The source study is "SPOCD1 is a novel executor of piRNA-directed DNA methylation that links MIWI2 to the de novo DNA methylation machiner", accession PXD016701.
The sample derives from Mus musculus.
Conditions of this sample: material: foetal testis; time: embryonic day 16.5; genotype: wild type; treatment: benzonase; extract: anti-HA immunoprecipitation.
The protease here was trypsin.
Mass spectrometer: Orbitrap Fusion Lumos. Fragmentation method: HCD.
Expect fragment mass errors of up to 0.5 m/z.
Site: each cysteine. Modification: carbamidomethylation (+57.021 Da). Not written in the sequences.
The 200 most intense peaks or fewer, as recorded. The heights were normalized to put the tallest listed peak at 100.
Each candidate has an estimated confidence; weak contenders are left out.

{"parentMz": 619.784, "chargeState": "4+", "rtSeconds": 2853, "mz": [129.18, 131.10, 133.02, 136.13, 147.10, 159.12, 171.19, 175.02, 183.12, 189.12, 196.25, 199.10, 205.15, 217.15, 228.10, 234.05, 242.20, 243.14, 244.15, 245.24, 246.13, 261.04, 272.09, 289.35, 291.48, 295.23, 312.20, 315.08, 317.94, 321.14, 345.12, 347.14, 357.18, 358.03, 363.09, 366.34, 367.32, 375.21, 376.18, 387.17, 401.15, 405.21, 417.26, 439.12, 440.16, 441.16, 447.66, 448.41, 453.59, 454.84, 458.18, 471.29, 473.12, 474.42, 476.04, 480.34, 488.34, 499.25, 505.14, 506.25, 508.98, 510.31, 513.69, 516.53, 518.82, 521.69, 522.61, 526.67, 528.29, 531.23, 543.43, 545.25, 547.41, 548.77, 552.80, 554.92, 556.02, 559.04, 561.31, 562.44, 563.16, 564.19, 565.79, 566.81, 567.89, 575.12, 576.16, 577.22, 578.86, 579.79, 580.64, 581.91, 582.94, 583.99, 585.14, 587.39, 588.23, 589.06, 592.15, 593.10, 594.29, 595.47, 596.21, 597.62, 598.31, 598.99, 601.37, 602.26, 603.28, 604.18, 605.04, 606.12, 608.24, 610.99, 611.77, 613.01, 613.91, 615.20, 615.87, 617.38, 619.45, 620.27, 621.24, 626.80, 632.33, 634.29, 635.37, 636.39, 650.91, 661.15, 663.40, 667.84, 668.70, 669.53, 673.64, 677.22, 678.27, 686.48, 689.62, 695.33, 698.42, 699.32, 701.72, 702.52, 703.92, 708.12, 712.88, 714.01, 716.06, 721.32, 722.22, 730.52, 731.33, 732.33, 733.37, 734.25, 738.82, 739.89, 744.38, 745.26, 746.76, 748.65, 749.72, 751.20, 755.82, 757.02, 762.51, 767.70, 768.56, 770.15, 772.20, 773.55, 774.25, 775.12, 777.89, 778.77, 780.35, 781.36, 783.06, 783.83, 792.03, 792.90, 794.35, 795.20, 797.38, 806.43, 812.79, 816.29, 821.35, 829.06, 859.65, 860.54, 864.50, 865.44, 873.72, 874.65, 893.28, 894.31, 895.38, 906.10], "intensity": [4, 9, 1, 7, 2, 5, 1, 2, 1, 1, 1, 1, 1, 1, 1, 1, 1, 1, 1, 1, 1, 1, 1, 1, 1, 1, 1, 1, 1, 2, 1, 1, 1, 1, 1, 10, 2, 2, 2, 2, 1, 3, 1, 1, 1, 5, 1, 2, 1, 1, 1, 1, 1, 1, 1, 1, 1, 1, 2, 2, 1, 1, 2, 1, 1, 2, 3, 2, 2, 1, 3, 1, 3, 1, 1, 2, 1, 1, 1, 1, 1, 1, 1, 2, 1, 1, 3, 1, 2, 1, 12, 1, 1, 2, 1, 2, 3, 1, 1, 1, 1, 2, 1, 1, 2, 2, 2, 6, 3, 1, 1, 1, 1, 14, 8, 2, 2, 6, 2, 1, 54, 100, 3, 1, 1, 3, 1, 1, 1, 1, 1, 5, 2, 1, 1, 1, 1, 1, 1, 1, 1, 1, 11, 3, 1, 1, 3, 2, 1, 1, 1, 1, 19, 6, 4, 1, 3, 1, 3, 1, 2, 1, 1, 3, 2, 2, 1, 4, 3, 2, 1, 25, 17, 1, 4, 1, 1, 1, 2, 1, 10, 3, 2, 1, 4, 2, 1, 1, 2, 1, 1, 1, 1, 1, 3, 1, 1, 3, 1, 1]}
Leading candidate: SASETSEKRPFMCAYPGCNKR - very high, 99%
Elemental formula: C102H162N32O34S3; Calculated mass: 2475.1093 Da; Intensity explained: 22%; Taxon: Mus musculus; Neutral mass: 2475.107 Da
Fragment annotation: 417.26 -> y3 | 634.29 -> y5 | 731.33 -> y6 | 366.34 -> y6^2 | 894.31 -> y7 | 751.20 -> y12^2 | 701.72 -> y17^3 | 773.55 -> y19^3 | 159.12 -> b2 | 246.13 -> b3 | 375.21 -> b4 | 610.99 -> b11^2 | 792.03 -> b14^2 | 873.72 -> b15^2 | 131.10 -> a2 | 136.13 -> Imm-Y | 635.37 -> y5 M+1 | 732.33 -> y6 M+1 | 895.38 -> y7 M+1